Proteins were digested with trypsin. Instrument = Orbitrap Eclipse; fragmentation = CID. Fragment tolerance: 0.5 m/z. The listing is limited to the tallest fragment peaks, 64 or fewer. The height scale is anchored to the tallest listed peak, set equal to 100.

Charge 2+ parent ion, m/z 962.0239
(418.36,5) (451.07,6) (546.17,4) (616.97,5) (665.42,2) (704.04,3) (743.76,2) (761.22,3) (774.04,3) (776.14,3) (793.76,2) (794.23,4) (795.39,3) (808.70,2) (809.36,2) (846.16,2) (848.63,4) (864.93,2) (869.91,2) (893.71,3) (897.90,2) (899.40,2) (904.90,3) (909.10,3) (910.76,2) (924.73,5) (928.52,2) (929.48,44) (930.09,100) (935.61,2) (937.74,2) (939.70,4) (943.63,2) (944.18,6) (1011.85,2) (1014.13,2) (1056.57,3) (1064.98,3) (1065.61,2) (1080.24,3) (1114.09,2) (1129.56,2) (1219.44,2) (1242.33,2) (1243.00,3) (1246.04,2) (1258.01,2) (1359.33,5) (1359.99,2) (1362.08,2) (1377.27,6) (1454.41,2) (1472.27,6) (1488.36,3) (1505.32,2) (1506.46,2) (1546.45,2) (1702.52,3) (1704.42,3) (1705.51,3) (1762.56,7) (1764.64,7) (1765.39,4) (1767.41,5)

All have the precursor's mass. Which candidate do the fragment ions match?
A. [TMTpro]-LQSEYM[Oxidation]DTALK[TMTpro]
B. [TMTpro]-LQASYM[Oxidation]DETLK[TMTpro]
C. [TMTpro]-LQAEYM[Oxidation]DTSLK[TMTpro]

Best fit: B
Matched b and y ions by option: 7 for A, 16 for B and 11 for C.

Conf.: 0.99
Ion assignments: {"451.07": "y1", "616.97": "b3", "704.04": "b4", "776.14": "y4-H2O", "794.23": "y4", "1014.13": "b6", "1219.44": "y7", "1454.41": "b10-H2O", "1472.27": "b10", "1488.36": "y10-NH3"}